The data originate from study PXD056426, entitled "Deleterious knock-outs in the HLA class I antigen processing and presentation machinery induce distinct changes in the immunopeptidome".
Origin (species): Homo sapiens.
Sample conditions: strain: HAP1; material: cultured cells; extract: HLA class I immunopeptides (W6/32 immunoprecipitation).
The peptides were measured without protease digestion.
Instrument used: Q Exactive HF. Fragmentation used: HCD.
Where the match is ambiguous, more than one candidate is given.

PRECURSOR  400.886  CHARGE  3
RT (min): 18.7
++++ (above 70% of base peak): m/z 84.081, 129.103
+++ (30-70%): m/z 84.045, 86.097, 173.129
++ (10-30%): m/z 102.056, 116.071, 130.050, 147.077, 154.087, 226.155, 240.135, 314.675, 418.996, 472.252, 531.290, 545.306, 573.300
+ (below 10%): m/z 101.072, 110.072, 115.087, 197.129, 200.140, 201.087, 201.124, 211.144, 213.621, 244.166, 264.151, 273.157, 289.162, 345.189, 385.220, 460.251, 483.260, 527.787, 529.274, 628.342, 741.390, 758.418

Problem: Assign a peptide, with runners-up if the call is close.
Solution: SIRDTPAKNAQ
ID confidence: 99%
Runners-up: none found

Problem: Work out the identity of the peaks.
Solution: {"84.05": "immonium Q-NH3", "84.08": "immonium K-NH3", "86.10": "immonium L/I", "101.07": "immonium Q", "130.05": "y1-NH3", "147.08": "y1", "173.13": "a2", "201.09": "y2-NH3", "201.12": "b2", "314.68": "y6++", "385.22": "int. IRD", "460.25": "y4", "472.25": "b4", "483.26": "b9-H2O++", "527.79": "b10++", "531.29": "y5", "545.31": "a5", "573.30": "b5", "628.34": "y6", "741.39": "b7"}

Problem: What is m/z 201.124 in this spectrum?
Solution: m/z 201.124: b2, the first 2 residues (SI), charge 1+.

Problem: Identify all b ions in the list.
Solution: b2, b4, b5, b7 and b10.

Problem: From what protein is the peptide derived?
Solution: Nucleophosmin (NPM1, P06748), residues 195 to 205.